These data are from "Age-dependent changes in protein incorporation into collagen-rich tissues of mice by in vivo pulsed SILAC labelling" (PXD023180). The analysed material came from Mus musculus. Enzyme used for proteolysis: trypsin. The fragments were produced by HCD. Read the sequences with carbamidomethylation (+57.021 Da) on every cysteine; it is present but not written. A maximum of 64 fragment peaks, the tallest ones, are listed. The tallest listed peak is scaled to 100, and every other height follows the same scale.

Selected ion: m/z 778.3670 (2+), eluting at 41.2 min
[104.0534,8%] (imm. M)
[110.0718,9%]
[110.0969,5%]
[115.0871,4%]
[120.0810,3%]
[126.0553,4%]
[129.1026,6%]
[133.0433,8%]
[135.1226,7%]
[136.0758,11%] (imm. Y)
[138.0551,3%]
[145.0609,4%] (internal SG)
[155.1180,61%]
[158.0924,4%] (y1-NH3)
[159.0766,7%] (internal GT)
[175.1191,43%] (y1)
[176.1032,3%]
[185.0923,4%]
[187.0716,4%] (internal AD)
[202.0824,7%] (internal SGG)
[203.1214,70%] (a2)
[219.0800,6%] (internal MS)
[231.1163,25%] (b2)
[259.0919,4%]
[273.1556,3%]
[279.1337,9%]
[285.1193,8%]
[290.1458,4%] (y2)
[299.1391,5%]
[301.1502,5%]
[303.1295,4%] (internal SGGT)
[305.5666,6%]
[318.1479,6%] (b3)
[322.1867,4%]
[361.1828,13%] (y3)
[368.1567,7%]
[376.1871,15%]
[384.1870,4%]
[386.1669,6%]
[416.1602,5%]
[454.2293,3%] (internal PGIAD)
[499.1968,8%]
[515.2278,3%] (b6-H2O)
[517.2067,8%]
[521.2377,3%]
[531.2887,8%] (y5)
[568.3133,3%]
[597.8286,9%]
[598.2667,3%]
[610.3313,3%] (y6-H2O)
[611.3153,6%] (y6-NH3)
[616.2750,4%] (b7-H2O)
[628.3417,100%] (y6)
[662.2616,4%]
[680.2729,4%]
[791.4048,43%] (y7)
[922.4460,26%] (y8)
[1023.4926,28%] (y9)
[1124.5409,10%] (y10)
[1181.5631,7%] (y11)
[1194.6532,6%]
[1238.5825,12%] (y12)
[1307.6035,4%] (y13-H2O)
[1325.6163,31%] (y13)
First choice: VMSGGTTMYPGIADR, 99%
Theoretical neutral mass: 1554.7170 Da | Intensity explained: 67% | Bond coverage: 12 of 14 | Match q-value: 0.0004 | From protein: Actin, alpha skeletal muscle (Acta1, P68134) | Position in protein: 300-314 | Observed mass: 1554.719 Da | Peptide ends: one end was not made by the enzyme